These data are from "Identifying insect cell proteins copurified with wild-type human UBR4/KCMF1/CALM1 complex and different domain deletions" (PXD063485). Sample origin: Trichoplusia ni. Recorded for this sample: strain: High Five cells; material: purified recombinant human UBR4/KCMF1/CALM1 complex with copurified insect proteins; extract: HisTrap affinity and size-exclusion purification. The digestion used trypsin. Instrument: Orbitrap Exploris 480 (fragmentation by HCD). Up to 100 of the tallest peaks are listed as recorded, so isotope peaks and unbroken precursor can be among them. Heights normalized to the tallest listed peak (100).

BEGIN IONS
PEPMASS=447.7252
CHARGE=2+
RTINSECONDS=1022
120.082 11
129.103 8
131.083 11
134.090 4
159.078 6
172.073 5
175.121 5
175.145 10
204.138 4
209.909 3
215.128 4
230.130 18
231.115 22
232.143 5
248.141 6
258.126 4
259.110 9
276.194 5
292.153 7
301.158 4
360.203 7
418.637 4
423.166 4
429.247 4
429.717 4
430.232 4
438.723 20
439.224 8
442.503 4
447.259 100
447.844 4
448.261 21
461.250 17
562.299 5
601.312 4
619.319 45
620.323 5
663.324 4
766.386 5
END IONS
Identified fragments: 619.32 -> y6; 438.72 -> p-H2O(2+); 461.25 -> y4; 131.08 -> int GT-CO; 120.08 -> imm F; 259.11 -> b2-NH3; 439.22 -> p-H2O(2+)+i; 360.20 -> y3; 159.08 -> int GT; 248.14 -> a2; 175.12 -> y1; 620.32 -> y6+i; 562.30 -> y5; 232.14 -> y2; 766.39 -> y7; 258.13 -> b2-H2O; 601.31 -> y6-H2O; 301.16 -> y6-H2O(2+)
Ranking:
1) QFGTTQGR [0.99]
Modifications: none; Error: +0.4 ppm; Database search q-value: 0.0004; Protein: Large ribosomal subunit protein uL22 (LOC113503318, A0A7E5WJV7); Protein's organism: Trichoplusia ni